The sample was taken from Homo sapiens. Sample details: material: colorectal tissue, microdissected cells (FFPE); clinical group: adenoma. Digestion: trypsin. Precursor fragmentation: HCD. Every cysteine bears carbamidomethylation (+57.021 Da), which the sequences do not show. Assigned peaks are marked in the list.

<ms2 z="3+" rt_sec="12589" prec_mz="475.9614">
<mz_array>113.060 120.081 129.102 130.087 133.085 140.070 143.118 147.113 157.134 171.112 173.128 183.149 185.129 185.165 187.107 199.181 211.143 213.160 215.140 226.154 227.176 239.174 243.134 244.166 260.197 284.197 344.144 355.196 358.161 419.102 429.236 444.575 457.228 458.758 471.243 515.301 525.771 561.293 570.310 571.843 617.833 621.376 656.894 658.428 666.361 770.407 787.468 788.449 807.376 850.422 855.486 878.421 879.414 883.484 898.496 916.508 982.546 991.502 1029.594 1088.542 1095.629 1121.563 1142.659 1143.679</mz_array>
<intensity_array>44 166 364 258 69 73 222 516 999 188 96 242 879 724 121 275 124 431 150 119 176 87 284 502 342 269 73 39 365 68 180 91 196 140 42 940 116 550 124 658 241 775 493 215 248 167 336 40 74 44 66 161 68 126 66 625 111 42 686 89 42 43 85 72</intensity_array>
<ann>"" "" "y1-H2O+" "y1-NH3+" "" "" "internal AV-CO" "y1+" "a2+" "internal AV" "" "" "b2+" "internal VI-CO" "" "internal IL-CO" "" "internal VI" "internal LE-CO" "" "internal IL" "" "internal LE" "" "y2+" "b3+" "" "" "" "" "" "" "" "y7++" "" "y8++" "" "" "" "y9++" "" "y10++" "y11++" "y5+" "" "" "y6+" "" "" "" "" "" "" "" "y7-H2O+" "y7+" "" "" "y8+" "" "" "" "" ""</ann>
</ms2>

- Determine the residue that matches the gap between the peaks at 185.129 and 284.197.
  The spacing comes out at 99.068. That corresponds to valine (V), residue mass 99.068.

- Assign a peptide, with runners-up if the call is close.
    LAVILEELREIK (high, 99%)

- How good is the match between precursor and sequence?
  A theoretical m/z of 475.9607 puts the error at +1.5 ppm.

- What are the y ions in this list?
  y1, y2, y5, y6, y7, y8, y9, y10 and y11.